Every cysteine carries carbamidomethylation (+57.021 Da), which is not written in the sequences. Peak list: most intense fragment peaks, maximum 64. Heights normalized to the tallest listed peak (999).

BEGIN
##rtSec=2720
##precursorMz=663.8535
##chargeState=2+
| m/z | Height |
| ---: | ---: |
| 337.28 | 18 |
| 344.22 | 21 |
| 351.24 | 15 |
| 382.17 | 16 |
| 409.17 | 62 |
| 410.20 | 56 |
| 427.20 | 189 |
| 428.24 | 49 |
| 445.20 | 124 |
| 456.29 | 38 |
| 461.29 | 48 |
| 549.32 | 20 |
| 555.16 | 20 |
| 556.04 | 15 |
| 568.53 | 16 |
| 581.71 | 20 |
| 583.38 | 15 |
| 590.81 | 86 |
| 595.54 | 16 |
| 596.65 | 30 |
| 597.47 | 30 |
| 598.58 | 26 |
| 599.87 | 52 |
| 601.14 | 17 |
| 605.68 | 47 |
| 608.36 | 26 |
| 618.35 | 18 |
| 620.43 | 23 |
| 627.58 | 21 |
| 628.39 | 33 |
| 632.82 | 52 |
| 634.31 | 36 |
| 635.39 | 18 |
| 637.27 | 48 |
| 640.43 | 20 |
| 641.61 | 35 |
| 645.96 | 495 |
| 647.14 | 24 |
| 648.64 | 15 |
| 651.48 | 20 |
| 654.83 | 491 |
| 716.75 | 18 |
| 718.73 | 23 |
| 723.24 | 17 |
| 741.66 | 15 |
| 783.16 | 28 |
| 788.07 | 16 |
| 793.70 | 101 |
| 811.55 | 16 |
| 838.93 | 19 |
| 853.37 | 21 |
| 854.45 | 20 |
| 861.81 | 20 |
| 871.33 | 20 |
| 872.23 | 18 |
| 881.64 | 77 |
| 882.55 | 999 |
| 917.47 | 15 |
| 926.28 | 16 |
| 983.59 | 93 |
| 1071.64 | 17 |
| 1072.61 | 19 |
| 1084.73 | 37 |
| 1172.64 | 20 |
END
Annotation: y4 at 456.29 | y8 at 882.55 | y9 at 983.59 | y10 at 1084.73 | y11++ at 599.87 | b4 at 344.22 | b5 at 445.20 | b9 at 871.33 | b12 at 1172.64 | y11-H2O++ at 590.81 | b5-H2O at 427.20 | b9-H2O at 853.37 | prec-H2O++ at 654.83
Assignment: GANTTPETVSLTK(+8) 0.99
Modifications: a heavy SILAC label on K13 | Bond coverage: 6 of 12 | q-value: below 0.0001 | Protein: UDP-N-acetylmuramoyl-L-alanyl-D-glutamate--L-lysine ligase (murE, P65479) | Position in protein: 149-161 | Organism: Staphylococcus aureus | Measured neutral mass: 1325.692 Da | Stretches of unproven order: G1-A2, P6-V9, S10-T12

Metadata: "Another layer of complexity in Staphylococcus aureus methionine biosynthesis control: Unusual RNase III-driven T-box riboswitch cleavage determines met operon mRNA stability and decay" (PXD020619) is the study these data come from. Organism of origin: Staphylococcus aureus subsp. aureus str. Newman. The protease used was trypsin. How were the ions fragmented? By CID. Fragment m/z values are accurate only to about 0.5.